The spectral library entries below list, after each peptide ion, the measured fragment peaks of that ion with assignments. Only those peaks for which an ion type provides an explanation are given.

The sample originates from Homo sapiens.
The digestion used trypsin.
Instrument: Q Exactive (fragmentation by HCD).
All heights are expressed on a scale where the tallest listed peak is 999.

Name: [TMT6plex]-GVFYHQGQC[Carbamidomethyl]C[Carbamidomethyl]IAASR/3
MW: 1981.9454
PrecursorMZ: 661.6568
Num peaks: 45
101.0709 83 imm. Q
110.0713 999 imm. H
115.0866 44 internal AA-28
120.0808 79 imm. F
133.0430 52 imm. C(cam)
136.0757 207 imm. Y
143.0813 41 internal AA
157.1087 30 y1-18
158.0924 70 y1-17
175.1189 220 y1
186.0872 76 internal QG
230.1704 249 cleaved tag
245.1248 55 y2-17
262.1510 48 y2
266.1250 47 internal HQ
287.1919 82 b1
321.0692 43 internal C[Carbamidomethyl]C[Carbamidomethyl]
333.1884 129 y3
345.1601 34 internal C[Carbamidomethyl]IA
358.2659 54 a2
386.2608 285 b2
404.2258 180 y4
417.2305 94 b5^2
434.1548 30 internal C[Carbamidomethyl]C[Carbamidomethyl]I
474.1792 34 internal QGQC[Carbamidomethyl]
481.2587 83 b6^2
505.3349 81 a3
509.7697 61 b7^2
517.3147 147 y5
533.3300 689 b3
566.7500 33 y10-18^2
668.3986 260 a4
677.3420 68 y6
696.3939 739 b4
805.4565 97 a5
820.3452 29 y7-17
833.4540 108 b5
837.3715 210 y7
948.4036 45 y8-17
965.4317 71 y8
1005.4278 55 y9-17
1022.4519 328 y9
1132.4940 31 y10-18
1133.4875 125 y10-17
1150.5114 71 y10
Est. probability: 0.99

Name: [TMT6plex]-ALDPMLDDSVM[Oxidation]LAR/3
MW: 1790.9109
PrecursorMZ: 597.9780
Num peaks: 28
104.0528 72 imm. M
158.0921 34 y1-17
175.1189 169 y1
187.1080 34 internal SV
229.1183 63 internal LD
229.1299 36 y2-17
230.1704 139 cleaved tag
273.2133 40 a1
301.2073 103 b1
359.2396 57 y3
386.2966 63 a2
414.2915 114 b2
442.2777 99 y4-64
506.2759 98 y4
529.3192 999 b3
541.3473 53 y5-64
626.3724 398 b4
628.3782 209 y6-64
692.3766 32 y6
729.4188 175 a5
743.4065 199 y7-64
757.4131 391 b5
807.4053 42 y7
858.4337 340 y8-64
904.4183 31 y8-18
922.4318 107 y8
971.5168 158 y9-64
1035.5204 37 y9
Est. probability: 0.99

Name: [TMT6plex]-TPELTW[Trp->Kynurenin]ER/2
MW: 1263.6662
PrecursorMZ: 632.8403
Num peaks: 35
102.0550 30 imm. E
112.0869 56 imm. R-17
157.1084 30 y1-18
158.0924 113 y1-17
175.1190 793 y1
199.1078 79 internal PE-28
215.1391 40 internal LT
227.1028 220 internal PE
230.1703 948 cleaved tag
287.1352 78 y2-17
292.1294 85 internal TW[Trp->Kynurenin]
303.2232 481 a1
304.1618 75 y2
320.1240 35 internal W[Trp->Kynurenin]E
331.2182 737 b1
340.1868 164 internal PEL
441.2347 76 internal PELT
477.2094 393 y3-17
494.2359 61 y3
529.3190 93 a3
557.3137 545 b3
595.2834 88 y4
623.8360 164 parent-18^2
642.4039 87 a4
670.3983 363 b4
708.3679 331 y5
743.4500 42 a5
753.4344 45 b5-18
771.4458 100 b5
837.4113 81 y6
916.4528 48 y7-18
917.4358 96 y7-17
934.4630 999 y7
961.5199 87 b6
1090.5663 63 b7
Est. probability: 0.90